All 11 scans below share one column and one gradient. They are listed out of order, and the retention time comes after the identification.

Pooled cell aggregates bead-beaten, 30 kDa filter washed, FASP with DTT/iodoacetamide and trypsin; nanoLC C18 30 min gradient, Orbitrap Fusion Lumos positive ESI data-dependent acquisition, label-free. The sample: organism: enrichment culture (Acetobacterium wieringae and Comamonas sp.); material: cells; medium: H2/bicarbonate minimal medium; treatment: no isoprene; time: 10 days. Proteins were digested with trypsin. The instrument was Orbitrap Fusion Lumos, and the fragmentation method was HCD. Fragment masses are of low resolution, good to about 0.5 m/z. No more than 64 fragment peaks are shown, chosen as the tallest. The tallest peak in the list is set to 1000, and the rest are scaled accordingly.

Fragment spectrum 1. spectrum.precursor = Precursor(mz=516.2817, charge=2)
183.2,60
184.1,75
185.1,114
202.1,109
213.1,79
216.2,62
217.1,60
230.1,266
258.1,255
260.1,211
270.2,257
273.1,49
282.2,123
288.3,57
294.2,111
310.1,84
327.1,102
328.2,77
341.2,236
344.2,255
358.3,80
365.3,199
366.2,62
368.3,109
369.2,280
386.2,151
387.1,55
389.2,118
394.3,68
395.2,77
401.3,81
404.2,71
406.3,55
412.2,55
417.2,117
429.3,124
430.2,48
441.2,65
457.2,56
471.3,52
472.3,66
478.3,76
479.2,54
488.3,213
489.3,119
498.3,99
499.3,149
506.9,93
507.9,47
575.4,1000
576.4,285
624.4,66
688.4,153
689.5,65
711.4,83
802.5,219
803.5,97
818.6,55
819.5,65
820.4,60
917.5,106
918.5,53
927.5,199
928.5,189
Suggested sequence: NDNIPIAFK
Conf.: almost certain
Close rivals: none
Peak annotations: [(202.1, "a2"), (213.1, "b2-NH3"), (230.1, "b2"), (288.3, "y5++"), (294.2, "y2"), (327.1, "b3-NH3"), (344.2, "b3"), (365.3, "y3"), (366.2, "y3 13C"), (429.3, "a4"), (457.2, "b4"), (478.3, "y4"), (575.4, "y5"), (576.4, "y5 13C"), (688.4, "y6"), (689.5, "y6 13C"), (802.5, "y7"), (803.5, "y7 13C"), (917.5, "y8"), (918.5, "y8 13C")]
Elution time: 33.1 minutes

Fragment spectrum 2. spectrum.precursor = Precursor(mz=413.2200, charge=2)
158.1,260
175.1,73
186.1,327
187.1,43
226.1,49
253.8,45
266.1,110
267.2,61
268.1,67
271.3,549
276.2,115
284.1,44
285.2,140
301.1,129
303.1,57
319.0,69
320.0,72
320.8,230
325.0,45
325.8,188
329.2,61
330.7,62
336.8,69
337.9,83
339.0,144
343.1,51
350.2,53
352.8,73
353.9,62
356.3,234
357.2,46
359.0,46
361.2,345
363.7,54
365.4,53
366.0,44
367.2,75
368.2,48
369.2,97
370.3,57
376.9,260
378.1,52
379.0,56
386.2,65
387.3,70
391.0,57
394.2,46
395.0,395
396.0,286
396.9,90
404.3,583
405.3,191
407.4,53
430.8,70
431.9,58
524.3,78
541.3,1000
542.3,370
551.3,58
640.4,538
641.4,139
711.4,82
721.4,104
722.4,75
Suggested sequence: NAVHQTR
Conf.: almost certain
Close rivals: none
Peak annotations: [(158.1, "a2 or y1-NH3"), (175.1, "y1"), (186.1, "b2"), (268.1, "b3-NH3"), (271.3, "y4++"), (276.2, "y2"), (285.2, "b3"), (320.8, "y5++"), (356.3, "y6++"), (386.2, "y3-H2O"), (387.3, "y3-NH3"), (524.3, "y4-NH3"), (541.3, "y4"), (542.3, "y4 13C"), (640.4, "y5"), (641.4, "y5 13C"), (711.4, "y6")]
Elution time: 17.3 minutes

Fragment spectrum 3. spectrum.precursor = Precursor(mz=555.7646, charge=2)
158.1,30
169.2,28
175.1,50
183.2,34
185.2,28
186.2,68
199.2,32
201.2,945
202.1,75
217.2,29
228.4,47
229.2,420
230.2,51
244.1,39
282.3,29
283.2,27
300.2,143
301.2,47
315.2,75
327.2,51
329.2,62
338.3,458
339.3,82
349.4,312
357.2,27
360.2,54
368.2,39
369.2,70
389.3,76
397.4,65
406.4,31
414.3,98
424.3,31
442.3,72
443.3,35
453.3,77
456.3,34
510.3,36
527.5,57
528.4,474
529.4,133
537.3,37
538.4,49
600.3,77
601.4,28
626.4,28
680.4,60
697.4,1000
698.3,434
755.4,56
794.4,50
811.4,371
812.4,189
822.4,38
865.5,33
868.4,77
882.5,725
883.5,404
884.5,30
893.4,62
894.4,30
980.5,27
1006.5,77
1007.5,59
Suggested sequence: DIANPFDYR
Conf.: almost certain
Close rivals: none
Peak annotations: [(158.1, "y1-NH3"), (175.1, "y1"), (201.2, "a2"), (229.2, "b2"), (282.3, "b3-H2O"), (300.2, "b3"), (338.3, "y2"), (349.4, "y5++"), (414.3, "b4"), (453.3, "y3"), (600.3, "y4"), (601.4, "y4 13C"), (680.4, "y5-NH3"), (697.4, "y5"), (698.3, "y5 13C"), (755.4, "b7-H2O"), (794.4, "y6-NH3"), (811.4, "y6"), (812.4, "y6 13C"), (865.5, "y7-NH3"), (882.5, "y7"), (883.5, "y7 13C")]
Elution time: 35.0 minutes

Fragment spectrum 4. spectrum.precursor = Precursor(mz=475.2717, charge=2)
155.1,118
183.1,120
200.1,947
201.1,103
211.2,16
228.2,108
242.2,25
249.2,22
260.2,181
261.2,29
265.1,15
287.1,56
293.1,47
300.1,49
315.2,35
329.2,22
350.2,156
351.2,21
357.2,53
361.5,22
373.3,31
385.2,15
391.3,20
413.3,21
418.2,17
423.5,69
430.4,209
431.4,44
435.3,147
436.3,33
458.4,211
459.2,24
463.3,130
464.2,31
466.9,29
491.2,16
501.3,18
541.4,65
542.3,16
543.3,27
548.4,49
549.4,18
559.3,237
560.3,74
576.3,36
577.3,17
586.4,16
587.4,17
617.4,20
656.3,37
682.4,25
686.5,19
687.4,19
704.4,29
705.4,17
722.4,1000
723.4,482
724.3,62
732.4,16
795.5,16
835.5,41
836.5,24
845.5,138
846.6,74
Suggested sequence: NIYEGILK
Conf.: almost certain
Close rivals: none
Peak annotations: [(200.1, "a2"), (228.2, "b2"), (242.2, "y2-H2O"), (260.2, "y2"), (413.3, "y4-NH3"), (430.4, "y4"), (431.4, "y4 13C"), (541.4, "y5-H2O"), (559.3, "y5"), (704.4, "y6-H2O"), (722.4, "y6"), (723.4, "y6 13C"), (835.5, "y7"), (836.5, "y7 13C")]
Elution time: 32.7 minutes

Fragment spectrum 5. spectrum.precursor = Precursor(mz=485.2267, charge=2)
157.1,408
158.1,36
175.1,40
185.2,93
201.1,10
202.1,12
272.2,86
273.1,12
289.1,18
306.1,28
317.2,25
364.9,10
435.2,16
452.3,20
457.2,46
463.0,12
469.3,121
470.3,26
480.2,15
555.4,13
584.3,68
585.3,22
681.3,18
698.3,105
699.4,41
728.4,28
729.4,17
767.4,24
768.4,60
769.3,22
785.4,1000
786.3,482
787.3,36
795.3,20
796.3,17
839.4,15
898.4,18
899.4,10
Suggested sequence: AISNDYMR
Conf.: almost certain
Close rivals: none
Peak annotations: [(157.1, "a2 or y1-H2O"), (175.1, "y1"), (185.2, "b2"), (272.2, "b3"), (306.1, "y2"), (452.3, "y3-NH3"), (469.3, "y3"), (470.3, "y3 13C"), (584.3, "y4"), (585.3, "y4 13C"), (698.3, "y5"), (699.4, "y5 13C"), (768.4, "y6-NH3"), (769.3, "y6-NH3 13C"), (785.4, "y6"), (786.3, "y6 13C"), (795.3, "b7")]
Elution time: 26.2 minutes

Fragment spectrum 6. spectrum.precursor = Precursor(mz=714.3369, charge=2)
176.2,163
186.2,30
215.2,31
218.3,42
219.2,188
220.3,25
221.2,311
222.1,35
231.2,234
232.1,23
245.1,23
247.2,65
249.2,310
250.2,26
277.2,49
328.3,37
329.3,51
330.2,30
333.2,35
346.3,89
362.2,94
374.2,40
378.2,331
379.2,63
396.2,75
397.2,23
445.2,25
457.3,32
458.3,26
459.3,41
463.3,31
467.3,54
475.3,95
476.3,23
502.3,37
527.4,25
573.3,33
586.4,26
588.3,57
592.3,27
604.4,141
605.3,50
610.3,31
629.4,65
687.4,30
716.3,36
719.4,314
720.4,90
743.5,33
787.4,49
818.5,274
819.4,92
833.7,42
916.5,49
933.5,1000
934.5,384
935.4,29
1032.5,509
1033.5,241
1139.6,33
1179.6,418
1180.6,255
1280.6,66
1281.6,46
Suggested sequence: FTFVDVDEEQAK
Conf.: almost certain
Close rivals: none
Peak annotations: [(218.3, "y2"), (221.2, "a2"), (231.2, "b2-H2O"), (249.2, "b2"), (328.3, "y3-H2O"), (329.3, "y3-NH3"), (346.3, "y3"), (378.2, "b3-H2O"), (396.2, "b3"), (397.2, "b3 13C"), (457.3, "y4-H2O"), (475.3, "y4"), (476.3, "y4 13C"), (586.4, "y5-H2O"), (592.3, "b5-H2O"), (604.4, "y5"), (605.3, "y5 13C"), (610.3, "b5"), (719.4, "y6"), (720.4, "y6 13C"), (818.5, "y7"), (819.4, "y7 13C"), (916.5, "y8-NH3"), (933.5, "y8"), (934.5, "y8 13C"), (1032.5, "y9"), (1033.5, "y9 13C"), (1179.6, "y10"), (1180.6, "y10 13C"), (1280.6, "y11"), (1281.6, "b11")]
Elution time: 33.7 minutes

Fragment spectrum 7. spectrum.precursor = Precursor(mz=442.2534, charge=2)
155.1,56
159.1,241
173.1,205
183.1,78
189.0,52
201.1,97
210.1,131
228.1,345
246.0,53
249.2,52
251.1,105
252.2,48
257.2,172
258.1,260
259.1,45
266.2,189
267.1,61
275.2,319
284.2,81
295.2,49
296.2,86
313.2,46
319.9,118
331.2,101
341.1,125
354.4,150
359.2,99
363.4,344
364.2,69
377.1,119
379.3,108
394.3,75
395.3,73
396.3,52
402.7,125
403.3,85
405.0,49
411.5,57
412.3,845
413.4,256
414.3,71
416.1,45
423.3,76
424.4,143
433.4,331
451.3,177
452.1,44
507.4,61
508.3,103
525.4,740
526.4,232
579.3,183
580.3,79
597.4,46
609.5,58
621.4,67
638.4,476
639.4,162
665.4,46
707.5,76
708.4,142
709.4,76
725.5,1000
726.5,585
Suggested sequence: GTSLIHQK
Conf.: almost certain
Close rivals: none
Peak annotations: [(159.1, "b2"), (228.1, "b3-H2O"), (257.2, "y2-H2O"), (275.2, "y2"), (319.9, "y5++"), (359.2, "b4"), (363.4, "y6++"), (394.3, "y3-H2O"), (412.3, "y3"), (413.4, "y3 13C"), (433.4, "p-H2O++"), (508.3, "y4-NH3"), (525.4, "y4"), (526.4, "y4 13C"), (609.5, "b6"), (621.4, "y5-NH3"), (638.4, "y5"), (639.4, "y5 13C"), (707.5, "y6-H2O"), (725.5, "y6"), (726.5, "y6 13C")]
Elution time: 22.3 minutes

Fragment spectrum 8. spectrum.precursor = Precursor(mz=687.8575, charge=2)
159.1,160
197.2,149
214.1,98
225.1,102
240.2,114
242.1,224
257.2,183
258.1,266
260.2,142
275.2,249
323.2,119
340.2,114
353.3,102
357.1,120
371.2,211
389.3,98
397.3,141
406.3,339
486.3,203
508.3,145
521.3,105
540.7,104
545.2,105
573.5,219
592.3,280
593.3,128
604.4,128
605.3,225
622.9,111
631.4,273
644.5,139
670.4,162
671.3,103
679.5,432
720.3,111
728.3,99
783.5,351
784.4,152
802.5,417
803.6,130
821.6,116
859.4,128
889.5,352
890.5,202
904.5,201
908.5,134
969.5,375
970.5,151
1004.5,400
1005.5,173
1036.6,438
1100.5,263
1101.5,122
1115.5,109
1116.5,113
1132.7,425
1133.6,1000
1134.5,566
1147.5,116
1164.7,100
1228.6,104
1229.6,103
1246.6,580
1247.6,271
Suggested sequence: KIEDSPLWMQK
Conf.: almost certain
Close rivals: none
Peak annotations: [(159.1, "imm(W)"), (214.1, "a2"), (225.1, "b2-NH3"), (242.1, "b2"), (257.2, "y2-H2O"), (275.2, "y2"), (353.3, "b3-H2O"), (371.2, "b3"), (406.3, "y3"), (486.3, "b4"), (592.3, "y4"), (593.3, "y4 13C"), (670.4, "b6"), (783.5, "b7"), (784.4, "b7 13C"), (802.5, "y6"), (803.6, "y6 13C"), (889.5, "y7"), (890.5, "y7 13C"), (969.5, "b8"), (970.5, "b8 13C"), (1004.5, "y8"), (1005.5, "y8 13C"), (1100.5, "b9"), (1101.5, "b9 13C"), (1115.5, "y9-H2O"), (1116.5, "y9-NH3"), (1133.6, "y9"), (1134.5, "y9 13C"), (1228.6, "b10"), (1246.6, "y10"), (1247.6, "y10 13C")]
Elution time: 31.4 minutes

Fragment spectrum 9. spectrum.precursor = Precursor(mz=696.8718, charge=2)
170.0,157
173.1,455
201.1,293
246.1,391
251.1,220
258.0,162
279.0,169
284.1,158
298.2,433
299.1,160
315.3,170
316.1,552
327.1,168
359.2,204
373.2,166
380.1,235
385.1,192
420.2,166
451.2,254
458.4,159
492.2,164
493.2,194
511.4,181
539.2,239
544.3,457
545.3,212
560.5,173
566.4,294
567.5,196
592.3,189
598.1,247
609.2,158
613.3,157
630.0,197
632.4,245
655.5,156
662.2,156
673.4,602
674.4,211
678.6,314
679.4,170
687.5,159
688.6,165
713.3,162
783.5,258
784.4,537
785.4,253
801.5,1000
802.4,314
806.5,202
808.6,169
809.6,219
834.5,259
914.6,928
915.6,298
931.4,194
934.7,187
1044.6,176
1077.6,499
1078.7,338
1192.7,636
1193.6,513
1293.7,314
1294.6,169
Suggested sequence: VTDYLQEGQIVK
Conf.: almost certain
Close rivals: none
Peak annotations: [(173.1, "a2"), (201.1, "b2"), (246.1, "y2"), (298.2, "b3-H2O"), (316.1, "b3"), (359.2, "y3"), (451.2, "a4"), (539.2, "y9++"), (544.3, "y5"), (545.3, "y5 13C"), (592.3, "b5"), (673.4, "y6"), (674.4, "y6 13C"), (783.5, "y7-H2O"), (784.4, "y7-NH3"), (785.4, "y7-NH3 13C"), (801.5, "y7"), (802.4, "y7 13C"), (914.6, "y8"), (915.6, "y8 13C"), (1077.6, "y9"), (1078.7, "y9 13C"), (1192.7, "y10"), (1193.6, "y10 13C"), (1293.7, "y11"), (1294.6, "y11 13C")]
Elution time: 31.5 minutes

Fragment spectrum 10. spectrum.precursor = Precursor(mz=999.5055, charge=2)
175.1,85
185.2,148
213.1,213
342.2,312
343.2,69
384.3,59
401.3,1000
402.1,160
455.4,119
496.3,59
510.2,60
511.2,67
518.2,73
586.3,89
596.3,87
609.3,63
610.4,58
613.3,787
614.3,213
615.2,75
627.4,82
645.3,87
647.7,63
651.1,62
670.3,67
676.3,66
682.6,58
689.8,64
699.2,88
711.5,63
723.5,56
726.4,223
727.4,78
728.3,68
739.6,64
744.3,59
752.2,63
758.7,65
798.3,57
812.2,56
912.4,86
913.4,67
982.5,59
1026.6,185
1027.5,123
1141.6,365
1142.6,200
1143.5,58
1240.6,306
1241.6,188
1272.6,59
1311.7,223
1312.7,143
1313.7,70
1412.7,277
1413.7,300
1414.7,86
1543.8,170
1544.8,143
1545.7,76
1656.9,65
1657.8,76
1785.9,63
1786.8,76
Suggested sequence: IVELMTAVDNWIPDPER
Conf.: almost certain
Close rivals: none
Peak annotations: [(175.1, "y1"), (185.2, "a2"), (213.1, "b2"), (342.2, "b3"), (384.3, "y3-NH3"), (401.3, "y3"), (402.1, "y3 13C"), (455.4, "b4"), (586.3, "b5"), (596.3, "y5-NH3"), (613.3, "y5"), (614.3, "y5 13C"), (726.4, "y6"), (727.4, "y6 13C"), (912.4, "y7"), (1026.6, "y8"), (1027.5, "y8 13C"), (1141.6, "y9"), (1142.6, "y9 13C"), (1240.6, "y10"), (1241.6, "y10 13C"), (1272.6, "b11"), (1311.7, "y11"), (1312.7, "y11 13C"), (1412.7, "y12"), (1413.7, "y12 13C"), (1543.8, "y13"), (1544.8, "y13 13C"), (1656.9, "y14"), (1657.8, "y14 13C"), (1785.9, "y15"), (1786.8, "y15 13C")]
Elution time: 42.9 minutes

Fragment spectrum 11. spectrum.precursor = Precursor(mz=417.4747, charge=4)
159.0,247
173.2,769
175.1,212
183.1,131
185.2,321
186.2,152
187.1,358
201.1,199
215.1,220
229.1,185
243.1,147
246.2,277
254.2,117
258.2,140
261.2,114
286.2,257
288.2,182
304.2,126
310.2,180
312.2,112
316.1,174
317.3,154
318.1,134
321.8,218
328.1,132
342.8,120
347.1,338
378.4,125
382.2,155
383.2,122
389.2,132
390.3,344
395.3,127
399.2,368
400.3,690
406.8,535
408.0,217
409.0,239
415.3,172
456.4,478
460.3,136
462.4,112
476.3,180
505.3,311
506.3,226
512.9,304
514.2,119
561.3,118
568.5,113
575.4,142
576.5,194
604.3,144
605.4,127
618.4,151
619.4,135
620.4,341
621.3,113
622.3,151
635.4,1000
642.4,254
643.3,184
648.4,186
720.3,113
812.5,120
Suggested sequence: VGEEVEIVGIHDSRK
Conf.: almost certain
Close rivals: none
Peak annotations: [(258.2, "a3"), (286.2, "b3"), (390.3, "y3"), (406.8, "y7++"), (415.3, "b4"), (456.4, "y8++"), (505.3, "y4"), (512.9, "y9++"), (514.2, "b5"), (642.4, "y5"), (812.5, "y7")]
Elution time: 28.4 minutes